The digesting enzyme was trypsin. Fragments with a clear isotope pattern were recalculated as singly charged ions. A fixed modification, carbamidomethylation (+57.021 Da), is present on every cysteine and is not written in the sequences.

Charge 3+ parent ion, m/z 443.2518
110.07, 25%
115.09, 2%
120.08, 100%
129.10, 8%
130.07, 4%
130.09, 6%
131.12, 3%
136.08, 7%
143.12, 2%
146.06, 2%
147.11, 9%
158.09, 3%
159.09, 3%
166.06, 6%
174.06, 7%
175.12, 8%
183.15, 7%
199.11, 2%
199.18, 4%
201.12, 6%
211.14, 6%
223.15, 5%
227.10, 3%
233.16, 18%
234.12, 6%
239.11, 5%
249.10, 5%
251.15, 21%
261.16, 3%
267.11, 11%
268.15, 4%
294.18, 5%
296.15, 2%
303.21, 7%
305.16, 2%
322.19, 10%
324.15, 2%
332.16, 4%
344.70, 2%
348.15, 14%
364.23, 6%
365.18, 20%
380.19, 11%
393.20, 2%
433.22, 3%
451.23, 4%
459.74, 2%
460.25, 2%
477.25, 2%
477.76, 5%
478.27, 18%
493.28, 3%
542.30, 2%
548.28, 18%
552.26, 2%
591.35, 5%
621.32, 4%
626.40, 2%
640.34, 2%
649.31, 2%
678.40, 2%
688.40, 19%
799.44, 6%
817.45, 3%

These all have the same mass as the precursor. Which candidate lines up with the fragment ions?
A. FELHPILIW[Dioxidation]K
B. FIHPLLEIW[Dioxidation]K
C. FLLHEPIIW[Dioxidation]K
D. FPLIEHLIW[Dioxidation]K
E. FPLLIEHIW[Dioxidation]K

FLLHEPIIW[Dioxidation]K, option C. The b and y ion matches total 4 for A, 4 for B, 10 for C, 4 for D and 3 for E.

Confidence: fairly confident
Fragment annotation: {"110.07": "imm H", "120.08": "imm F", "129.10": "y1-H2O", "130.09": "y1-NH3", "147.11": "y1", "159.09": "imm W", "183.15": "int. PI-CO", "199.11": "int. EP-CO", "211.14": "int. PI", "223.15": "int. LH-CO", "227.10": "int. EP", "233.16": "a2", "239.11": "int. HE-CO", "249.10": "int. HE-H2O", "251.15": "int. LH", "261.16": "b2", "267.11": "int. HE", "332.16": "int. IW[Dioxidation]", "344.70": "y5²⁺", "348.15": "y2-NH3", "364.23": "int. LLH", "365.18": "y2", "380.19": "int. LHE", "477.25": "int. LHEP", "477.76": "y7²⁺", "478.27": "y3", "493.28": "int. LLHE", "542.30": "int. PIIW[Dioxidation]", "591.35": "y4", "640.34": "b5", "688.40": "y5", "799.44": "y6-H2O", "817.45": "y6"}